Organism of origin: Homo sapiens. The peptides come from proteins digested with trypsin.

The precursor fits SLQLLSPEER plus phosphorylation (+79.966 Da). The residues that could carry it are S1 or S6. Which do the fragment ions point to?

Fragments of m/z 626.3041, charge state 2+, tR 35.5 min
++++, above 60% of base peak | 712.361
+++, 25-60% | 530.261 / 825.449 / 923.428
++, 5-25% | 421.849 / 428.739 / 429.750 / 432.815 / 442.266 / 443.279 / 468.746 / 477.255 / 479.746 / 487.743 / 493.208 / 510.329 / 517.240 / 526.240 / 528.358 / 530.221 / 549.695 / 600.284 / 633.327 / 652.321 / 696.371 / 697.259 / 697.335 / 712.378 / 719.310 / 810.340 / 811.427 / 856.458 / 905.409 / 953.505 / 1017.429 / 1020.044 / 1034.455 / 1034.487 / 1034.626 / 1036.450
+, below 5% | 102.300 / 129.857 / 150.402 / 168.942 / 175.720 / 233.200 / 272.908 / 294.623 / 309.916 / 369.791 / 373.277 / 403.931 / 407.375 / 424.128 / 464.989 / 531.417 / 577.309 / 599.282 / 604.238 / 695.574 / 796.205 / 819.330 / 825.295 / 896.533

Result: site S6, SLQLLS(ph)PEER. Ion(s) b4 at 442.266, y6 at 810.340 and y7 at 923.428: match for S6, no match for S1.

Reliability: very strong, 99%
Peak annotations: 712.361: y6-H3PO4 | 923.428: y7 | 530.261: y4 | 825.449: y7-H3PO4 | 517.240: y8-H2O²⁺ | 810.340: y6 | 442.266: b4 | 477.255: y8-H3PO4²⁺ | 697.259: y5 | 953.505: y8-H3PO4 | 1034.455: y8-NH3 | 905.409: y7-H2O | 526.240: y8²⁺ | 577.309: prec-H3PO4²⁺ | 599.282: y5-H3PO4